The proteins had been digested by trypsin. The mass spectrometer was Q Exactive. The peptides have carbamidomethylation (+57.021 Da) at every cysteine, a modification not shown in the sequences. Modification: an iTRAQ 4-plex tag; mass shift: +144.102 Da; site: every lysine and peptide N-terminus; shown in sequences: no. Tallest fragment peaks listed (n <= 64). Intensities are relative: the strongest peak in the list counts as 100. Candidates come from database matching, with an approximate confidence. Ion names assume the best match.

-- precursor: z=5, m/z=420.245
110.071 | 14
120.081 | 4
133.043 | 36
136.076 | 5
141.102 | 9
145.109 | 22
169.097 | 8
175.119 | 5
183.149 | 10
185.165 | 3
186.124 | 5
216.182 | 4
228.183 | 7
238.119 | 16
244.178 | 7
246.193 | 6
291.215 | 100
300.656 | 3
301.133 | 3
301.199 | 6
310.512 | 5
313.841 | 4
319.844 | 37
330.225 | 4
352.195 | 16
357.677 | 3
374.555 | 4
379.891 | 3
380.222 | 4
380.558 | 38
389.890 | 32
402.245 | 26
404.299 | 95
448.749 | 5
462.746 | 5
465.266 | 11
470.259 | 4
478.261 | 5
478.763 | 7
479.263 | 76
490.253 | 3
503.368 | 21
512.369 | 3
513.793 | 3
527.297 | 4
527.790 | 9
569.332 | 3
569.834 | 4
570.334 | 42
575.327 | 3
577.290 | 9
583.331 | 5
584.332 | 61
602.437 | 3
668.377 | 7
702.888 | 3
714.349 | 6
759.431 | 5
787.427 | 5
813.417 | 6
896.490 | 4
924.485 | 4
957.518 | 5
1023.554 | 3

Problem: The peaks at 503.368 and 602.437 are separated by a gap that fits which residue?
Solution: Gap of 99.069 observed, consistent with residue mass 99.068 for valine (V).

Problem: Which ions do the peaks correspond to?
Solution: y1 = 291.215 | y2 = 404.299 | y3 = 503.368 | y4 = 602.437 | b1 = 244.178 | b6 = 957.518 | b6^2 = 479.263 | b6^3 = 319.844 | b7^2 = 527.790 | b7^3 = 352.195 | b8^2 = 584.332 | b8^3 = 389.890 | b10^2 = 668.377 | b6-H2O^2 = 470.259 | b8-H2O^2 = 575.327 | a1 = 216.182 | int. PA-CO = 141.102 | int. PA = 169.097 | int. GK = 330.225 | int. CGK = 490.253 | int. SCGK = 577.290 | Imm-H = 110.071 | Imm-C(cam) = 133.043 | intact tag = 145.109

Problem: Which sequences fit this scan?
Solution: VHSCGKPIPACVVLK
Estimated confidence: 99%

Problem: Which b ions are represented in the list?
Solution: b1, b6, b7, b8 and b10.